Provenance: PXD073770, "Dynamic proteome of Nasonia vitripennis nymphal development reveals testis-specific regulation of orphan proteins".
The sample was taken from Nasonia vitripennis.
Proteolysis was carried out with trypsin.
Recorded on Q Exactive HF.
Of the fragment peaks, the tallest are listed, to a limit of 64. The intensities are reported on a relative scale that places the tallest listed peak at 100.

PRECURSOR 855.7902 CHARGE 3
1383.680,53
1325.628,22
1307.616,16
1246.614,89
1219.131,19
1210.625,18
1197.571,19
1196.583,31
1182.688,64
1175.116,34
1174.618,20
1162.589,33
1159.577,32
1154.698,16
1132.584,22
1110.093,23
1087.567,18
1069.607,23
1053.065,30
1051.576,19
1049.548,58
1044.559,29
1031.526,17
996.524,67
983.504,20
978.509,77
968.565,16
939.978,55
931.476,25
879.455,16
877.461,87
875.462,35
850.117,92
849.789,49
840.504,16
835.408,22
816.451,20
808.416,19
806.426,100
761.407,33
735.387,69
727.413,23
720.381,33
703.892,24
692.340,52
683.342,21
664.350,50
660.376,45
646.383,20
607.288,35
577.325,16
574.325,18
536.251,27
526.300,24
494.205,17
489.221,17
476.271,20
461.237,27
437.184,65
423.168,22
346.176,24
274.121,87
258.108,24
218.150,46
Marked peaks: 218.15 y2 | 461.24 y4 | 476.27 b8-NH3++ | 526.30 b9-H2O++ | 574.33 y5 | 660.38 b11++ | 683.34 y12-H2O++ | 692.34 y12++ | 703.89 b12++ | 727.41 b6 | 761.41 b13++ | 816.45 y7 | 840.50 b7 | 849.79 p-H2O+++ | 850.12 p-NH3+++ | 875.46 b15++ | 931.48 y8 | 939.98 b16++ | 968.57 b8 | 996.52 b17++ | 1044.56 y9 | 1051.58 b9-H2O | 1053.07 b18++ | 1069.61 b9 | 1110.09 b19++ | 1132.58 y20-NH3++ | 1154.70 a10 | 1159.58 y10 | 1174.62 b20++ | 1175.12 b20++ 13C | 1182.69 b10 | 1246.61 y11 | 1383.68 y12
ID: RKLEAELQTLHSDLDELLNEAK (near certain, 99%)
Modifications: none | Explained intensity: 51% | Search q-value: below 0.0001 | Measured neutral mass: 2564.349 Da | Residues the ladder does not order: R1-E6, A21-K22
Apparently also in the isolation window: LC[Carbamidomethyl]YVALDFEQEM[Oxidation]ATAAASTSLEK/3 at m/z 855.40, with 274.12 b2 | 437.18 b3 | 536.25 b4 | 664.35 y6 | 720.38 b6 | 735.39 y7 | 806.43 y8 | 835.41 b7 | 877.46 y9 | 978.51 y10 | 1049.55 y11 | 1196.58 y12 | 1325.63 y13